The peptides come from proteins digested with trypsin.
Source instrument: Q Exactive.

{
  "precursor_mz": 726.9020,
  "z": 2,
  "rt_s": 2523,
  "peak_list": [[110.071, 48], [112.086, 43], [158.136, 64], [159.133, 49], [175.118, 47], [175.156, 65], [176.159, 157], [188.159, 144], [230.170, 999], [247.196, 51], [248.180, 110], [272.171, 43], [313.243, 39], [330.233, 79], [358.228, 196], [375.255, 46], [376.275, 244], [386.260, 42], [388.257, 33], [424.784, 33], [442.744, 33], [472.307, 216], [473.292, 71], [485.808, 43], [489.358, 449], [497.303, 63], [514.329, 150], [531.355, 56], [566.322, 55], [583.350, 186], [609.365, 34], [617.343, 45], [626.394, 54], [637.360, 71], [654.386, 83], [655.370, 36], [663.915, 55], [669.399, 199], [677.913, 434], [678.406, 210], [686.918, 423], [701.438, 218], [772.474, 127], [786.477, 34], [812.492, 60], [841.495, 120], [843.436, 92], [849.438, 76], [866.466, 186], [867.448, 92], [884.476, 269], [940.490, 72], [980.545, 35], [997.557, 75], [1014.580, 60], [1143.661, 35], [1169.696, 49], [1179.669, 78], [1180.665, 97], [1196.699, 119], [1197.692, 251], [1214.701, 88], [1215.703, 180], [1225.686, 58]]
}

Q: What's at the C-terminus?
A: K = lysine.

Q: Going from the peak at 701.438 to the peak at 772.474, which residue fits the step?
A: It works out to 71.036, which fits alanine (A) (residue mass 71.037).

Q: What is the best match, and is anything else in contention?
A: {"[TMT6plex]-QRS[Phospho]APDLK[TMT6plex]": 0.99}

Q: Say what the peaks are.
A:
* 112.086 = imm. R-NH3
* 230.170 = tag ion
* 330.233 = a1+
* 358.228 = b1+
* 376.275 = y1+
* 489.358 = y2+
* 497.303 = b2-NH3+
* 514.329 = b2+
* 583.350 = b3-H3PO4+
* 654.386 = b4-H3PO4+
* 677.913 = p-H3PO4++
* 701.438 = y4+
* 772.474 = y5+
* 841.495 = y6-H3PO4+
* 866.466 = b6-H3PO4+

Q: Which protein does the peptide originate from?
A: Kinesin-like protein KIF1C (KIF1C, O43896), residues 1090 to 1097.

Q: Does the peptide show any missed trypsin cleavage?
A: missed=1; after R2.

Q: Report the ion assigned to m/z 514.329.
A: At m/z 514.329: b2+, corresponding to the first 2 residues (QR), charge 1+.